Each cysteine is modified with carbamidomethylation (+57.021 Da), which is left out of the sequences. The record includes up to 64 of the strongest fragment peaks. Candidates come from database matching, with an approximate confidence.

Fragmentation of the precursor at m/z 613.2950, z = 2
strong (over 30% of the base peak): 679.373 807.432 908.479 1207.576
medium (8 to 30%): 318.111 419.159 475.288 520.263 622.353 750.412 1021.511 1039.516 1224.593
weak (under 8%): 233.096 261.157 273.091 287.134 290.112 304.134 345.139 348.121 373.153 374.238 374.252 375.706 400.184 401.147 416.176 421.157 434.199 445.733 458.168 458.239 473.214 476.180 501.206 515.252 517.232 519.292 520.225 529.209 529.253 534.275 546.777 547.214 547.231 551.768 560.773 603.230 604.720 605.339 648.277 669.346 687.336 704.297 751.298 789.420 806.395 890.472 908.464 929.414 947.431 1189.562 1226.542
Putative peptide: DAMTGAGFTIGGK
Probability: 0.99
Other contenders: nothing close
Modified residues: none | Intensity explained: 72% | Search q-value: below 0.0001 | Neutral mass: 1224.575 Da | Residues the ladder does not order: D1-A2, G11-K13
Fragment ions: y3 261.157, y4 374.238, y5 475.288, y6 622.353, y7 679.373, y8 750.412, y8^2 375.706, y9 807.432, y10 908.479, y11 1039.516, y11^2 520.263, b3 318.111, b4 419.159, b5 476.180, b6 547.214, b8 751.298, y9-H2O 789.420, y10-H2O 890.472, y10-H2O^2 445.733, y11-H2O 1021.511, y12-H2O^2 546.777, b4-H2O 401.147, b5-H2O 458.168, b6-H2O 529.209, b10-H2O 947.431, a3 290.112, int. MT 233.096, int. TGAG 287.134

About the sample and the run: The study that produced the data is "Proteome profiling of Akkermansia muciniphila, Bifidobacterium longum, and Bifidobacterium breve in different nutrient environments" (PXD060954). Derived from Akkermansia muciniphila ATCC BAA-835. The sample: strain: ATCC BAA-835; treatment: monoculture; medium: BHI base medium; material: cell pellet; time: 24 h. The protease used was trypsin. Measurements were performed with timsTOF Pro as the instrument.